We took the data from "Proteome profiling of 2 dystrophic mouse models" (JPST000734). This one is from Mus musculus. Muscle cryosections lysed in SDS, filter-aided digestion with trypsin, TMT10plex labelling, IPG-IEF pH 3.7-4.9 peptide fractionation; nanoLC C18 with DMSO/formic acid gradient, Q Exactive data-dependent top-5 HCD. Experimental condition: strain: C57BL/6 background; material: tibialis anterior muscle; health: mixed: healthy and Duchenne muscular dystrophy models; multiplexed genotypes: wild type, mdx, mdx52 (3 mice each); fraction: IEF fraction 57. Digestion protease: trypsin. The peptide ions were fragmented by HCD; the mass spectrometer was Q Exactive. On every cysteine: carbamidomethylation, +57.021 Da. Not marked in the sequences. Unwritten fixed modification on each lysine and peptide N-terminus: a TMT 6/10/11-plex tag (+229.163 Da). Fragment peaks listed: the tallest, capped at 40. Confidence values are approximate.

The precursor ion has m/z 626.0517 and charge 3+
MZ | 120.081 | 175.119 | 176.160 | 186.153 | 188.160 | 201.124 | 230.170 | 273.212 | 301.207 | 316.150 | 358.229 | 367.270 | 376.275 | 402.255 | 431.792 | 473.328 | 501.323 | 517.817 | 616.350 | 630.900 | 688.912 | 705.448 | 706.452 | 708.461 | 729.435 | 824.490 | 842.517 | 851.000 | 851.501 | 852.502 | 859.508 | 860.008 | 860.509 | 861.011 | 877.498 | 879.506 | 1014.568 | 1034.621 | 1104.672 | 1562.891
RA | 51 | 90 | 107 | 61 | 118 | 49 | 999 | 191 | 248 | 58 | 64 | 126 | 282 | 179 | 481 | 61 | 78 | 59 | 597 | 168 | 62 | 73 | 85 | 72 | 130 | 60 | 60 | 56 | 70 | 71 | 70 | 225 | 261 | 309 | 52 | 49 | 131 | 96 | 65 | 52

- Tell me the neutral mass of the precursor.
  From (m/z − 1.00728) × 3 we get 1875.133 Da.

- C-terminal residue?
  K (lysine).

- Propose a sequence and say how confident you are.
  #1 ADSLLVWEKK [85%]
#2 ATVNLLGDEKK picked at isotope +1 [5%]
The evidence is split between these peptides.

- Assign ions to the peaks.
  230.170 (whole tag), 616.350 (b_4), 431.792 (y_3++), 376.275 (y_1), 301.207 (b_1), 273.212 (a_1), 729.435 (b_5), 367.270 (y_2++), 316.150 (DSL internal)

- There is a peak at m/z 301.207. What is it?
  Peak at m/z 301.207, assigned b_1: the first residue (A), charge 1+.